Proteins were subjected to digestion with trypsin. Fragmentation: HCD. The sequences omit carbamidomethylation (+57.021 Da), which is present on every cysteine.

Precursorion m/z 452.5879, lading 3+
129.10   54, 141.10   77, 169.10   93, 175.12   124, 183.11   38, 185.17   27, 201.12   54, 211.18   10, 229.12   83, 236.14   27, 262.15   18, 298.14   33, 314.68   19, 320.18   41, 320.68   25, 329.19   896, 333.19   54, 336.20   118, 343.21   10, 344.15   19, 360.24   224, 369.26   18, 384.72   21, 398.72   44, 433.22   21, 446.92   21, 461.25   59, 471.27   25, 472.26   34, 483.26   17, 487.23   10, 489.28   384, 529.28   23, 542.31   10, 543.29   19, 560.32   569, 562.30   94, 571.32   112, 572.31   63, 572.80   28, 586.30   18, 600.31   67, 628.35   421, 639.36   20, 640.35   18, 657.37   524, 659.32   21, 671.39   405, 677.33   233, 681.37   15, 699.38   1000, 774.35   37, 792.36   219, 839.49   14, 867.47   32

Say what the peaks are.
y1 (175.12); y3 (360.24); y4 (489.28); y5 (560.32); y6 (657.37); y6++ (329.19); b3 (369.26); b5 (571.32); b6 (628.35); b6++ (314.68); b7 (699.38); b8++ (398.72); b9 (867.47); y3-NH3 (343.21); y4-H2O (471.27); y4-NH3 (472.26); y4-H2O++ (236.14); y5-H2O (542.31); y5-NH3 (543.29); y6-H2O (639.36); y6-H2O++ (320.18); b7-H2O (681.37); a2 (185.17); a7 (671.39); a9 (839.49); p-NH3+++ (446.92); internal AP-CO (141.10); internal AP (169.10); internal PAE (298.14); internal PAEGK (483.26)

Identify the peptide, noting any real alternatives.
VIRSDGAPAEGKR
Confidence: 99%
Likely also present: LDDTQASR (2+), giving b2 (229.12); y2 (262.15); y3 (333.19); b3 (344.15); y4 (461.25); y5 (562.30); y6 (677.33); y7 (792.36)